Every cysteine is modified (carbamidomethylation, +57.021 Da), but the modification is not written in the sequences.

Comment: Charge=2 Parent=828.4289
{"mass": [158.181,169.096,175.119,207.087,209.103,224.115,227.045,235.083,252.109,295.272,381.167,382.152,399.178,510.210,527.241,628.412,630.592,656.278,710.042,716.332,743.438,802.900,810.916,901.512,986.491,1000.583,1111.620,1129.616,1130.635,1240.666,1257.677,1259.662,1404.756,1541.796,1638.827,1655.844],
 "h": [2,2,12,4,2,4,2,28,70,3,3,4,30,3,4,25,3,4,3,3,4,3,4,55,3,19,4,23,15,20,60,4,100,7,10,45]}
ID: NHFQEVGTDLQVLR (99%)
Modified residues: none; Elemental formula: C72H114N22O23; Calculated monoisotopic mass: 1654.8427 Da; Error: +0.3 ppm; Backbone bonds with an ion: 9 of 13; Source protein: Lysosomal aspartic protease (LOC113500335, A0A7E5W890); Residues: 32-45
Peak identities: 175.119 is y1, 224.115 is a2, 235.083 is b2-NH3, 252.109 is b2, 381.167 is b3-H2O, 382.152 is b3-NH3, 399.178 is b3, 510.210 is b4-NH3, 527.241 is b4, 628.412 is y5, 656.278 is b5, 743.438 is y6, 901.512 is y8, 1000.583 is y9, 1111.620 is y10-H2O, 1129.616 is y10, 1240.666 is y11-NH3, 1257.677 is y11, 1404.756 is y12, 1541.796 is y13, 1655.844 is p

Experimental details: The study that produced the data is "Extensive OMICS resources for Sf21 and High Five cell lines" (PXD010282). The study's record names Spodoptera frugiperda and Trichoplusia ni. Sample conditions: strain: High Five; material: cells; extract: tryptic peptides, high pH reversed-phase prefractionated; method: MaxQuant Andromeda peak list, HCD FTMS. Enzyme used for proteolysis: trypsin. The software merged each recognised isotope cluster into one peak at charge 1.